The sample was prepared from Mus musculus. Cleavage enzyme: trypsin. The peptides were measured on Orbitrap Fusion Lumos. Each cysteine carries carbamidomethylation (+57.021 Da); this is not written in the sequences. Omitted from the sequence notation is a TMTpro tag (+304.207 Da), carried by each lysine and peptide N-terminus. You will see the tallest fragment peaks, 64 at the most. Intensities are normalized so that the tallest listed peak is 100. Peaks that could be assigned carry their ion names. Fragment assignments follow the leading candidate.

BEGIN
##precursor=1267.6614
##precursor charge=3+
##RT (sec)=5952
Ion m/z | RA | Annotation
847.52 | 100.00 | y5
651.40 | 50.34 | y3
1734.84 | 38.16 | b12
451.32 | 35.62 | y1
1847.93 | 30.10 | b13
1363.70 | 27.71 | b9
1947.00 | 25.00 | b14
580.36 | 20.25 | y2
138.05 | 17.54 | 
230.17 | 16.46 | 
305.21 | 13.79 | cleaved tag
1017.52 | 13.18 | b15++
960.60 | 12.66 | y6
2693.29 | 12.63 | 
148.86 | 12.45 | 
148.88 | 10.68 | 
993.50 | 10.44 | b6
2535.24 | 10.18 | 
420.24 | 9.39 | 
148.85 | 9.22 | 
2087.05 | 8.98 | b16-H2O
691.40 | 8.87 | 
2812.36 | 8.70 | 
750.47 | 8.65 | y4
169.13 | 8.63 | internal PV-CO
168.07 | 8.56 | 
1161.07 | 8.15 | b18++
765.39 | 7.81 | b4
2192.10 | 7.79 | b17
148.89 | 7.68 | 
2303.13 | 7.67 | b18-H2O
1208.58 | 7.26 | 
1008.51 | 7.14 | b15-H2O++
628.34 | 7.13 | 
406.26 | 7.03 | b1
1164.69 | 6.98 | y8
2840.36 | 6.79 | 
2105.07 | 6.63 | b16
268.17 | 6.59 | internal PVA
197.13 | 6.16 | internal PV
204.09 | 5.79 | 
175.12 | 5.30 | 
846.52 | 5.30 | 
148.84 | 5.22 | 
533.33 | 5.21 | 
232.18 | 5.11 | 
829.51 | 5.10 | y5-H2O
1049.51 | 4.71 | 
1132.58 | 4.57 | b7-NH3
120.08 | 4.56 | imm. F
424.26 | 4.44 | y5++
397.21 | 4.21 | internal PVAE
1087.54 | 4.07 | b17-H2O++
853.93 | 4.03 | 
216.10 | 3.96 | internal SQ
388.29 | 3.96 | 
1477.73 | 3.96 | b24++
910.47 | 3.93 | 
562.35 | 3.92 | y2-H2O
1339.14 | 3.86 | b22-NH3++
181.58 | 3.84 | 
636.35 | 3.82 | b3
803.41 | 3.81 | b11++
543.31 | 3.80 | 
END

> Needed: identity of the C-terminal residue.
That is lysine (K).

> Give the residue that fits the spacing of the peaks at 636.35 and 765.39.
The match is glutamate (E): gap 129.04, residue mass 129.04.

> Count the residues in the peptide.
Residues: 29.

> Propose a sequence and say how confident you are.
TTEELDRVDQNELVSASESQTGFLPVAEK
Estimated probability: 99%